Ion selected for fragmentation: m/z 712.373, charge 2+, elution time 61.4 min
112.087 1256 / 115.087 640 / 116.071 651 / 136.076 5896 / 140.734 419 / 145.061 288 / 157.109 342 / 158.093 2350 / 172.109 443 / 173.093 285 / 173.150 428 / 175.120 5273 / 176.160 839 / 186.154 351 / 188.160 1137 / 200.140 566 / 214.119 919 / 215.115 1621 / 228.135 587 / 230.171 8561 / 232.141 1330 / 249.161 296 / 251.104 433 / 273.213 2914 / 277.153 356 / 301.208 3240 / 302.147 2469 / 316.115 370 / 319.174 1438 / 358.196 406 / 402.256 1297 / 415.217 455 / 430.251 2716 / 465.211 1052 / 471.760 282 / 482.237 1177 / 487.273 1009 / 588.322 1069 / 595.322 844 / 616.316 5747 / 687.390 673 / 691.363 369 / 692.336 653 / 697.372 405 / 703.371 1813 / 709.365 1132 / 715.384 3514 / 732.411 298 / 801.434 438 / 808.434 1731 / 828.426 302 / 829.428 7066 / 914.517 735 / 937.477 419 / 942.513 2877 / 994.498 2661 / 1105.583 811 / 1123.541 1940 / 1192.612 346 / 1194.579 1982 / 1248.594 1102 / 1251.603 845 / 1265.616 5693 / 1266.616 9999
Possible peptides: {"(+229.16)-AEGEVNLYSGR": "99%"}
Formula: C58[13C]4H99N16[15N]O21; Matched intensity: 75%; Backbone bonds with an ion: 10 of 10; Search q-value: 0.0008; From protein: Iron deficiency-induced protein A (idiA, Q31L64); Location: 37-47; Termini: one end was not made by the enzyme; Stretches of unproven order: none
Peak annotations: R-NH3 immonium (112.087), Y immonium (136.076), internal-SG (145.061), y1-H2O (157.109), y1-NH3 (158.093), y1 (175.120), internal-NL-CO (200.140), internal-VN (214.119), y2-NH3 (215.115), internal-NL (228.135), tag ion (230.171), y2 (232.141), internal-LY-CO (249.161), internal-YS (251.104), a1 (273.213), internal-LY (277.153), b1 (301.208), y3-NH3 (302.147), internal-EGE (316.115), y3 (319.174), a2 (402.256), b2 (430.251), y4-NH3 (465.211), y4 (482.237), b3 (487.273), a4 (588.322), y5 (595.322), b4 (616.316), a5 (687.390), y6-NH3 (692.336), b5-H2O (697.372), parent-H2O^2 (703.371), y6 (709.365), b5 (715.384), a6 (801.434), y7 (808.434), b6 (829.428), a7 (914.517), y8 (937.477), b7 (942.513), y9 (994.498), b8 (1105.583), y10 (1123.541), b9 (1192.612)

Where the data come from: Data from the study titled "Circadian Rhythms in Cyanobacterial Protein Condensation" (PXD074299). Organism(s): Synechococcus elongatus PCC 7942 = FACHB-805. The study asks how the circadian clock controls glycogen metabolism in the cyanobacterium Synechococcus elongatus PCC 7942, focusing on rhythmic condensation of glycogen synthase GlgA. Cells collected at dawn and dusk were separated into insoluble pellet and soluble supernatant fractions, and their proteomes were compared by TMT-labelled quantitative proteomics. Conditions of this sample: strain: PCC 7942; time: dawn; extract: soluble supernatant fraction. Proteins were cut into peptides with trypsin. Mass spectrometer Orbitrap Fusion Lumos, fragmentation HCD.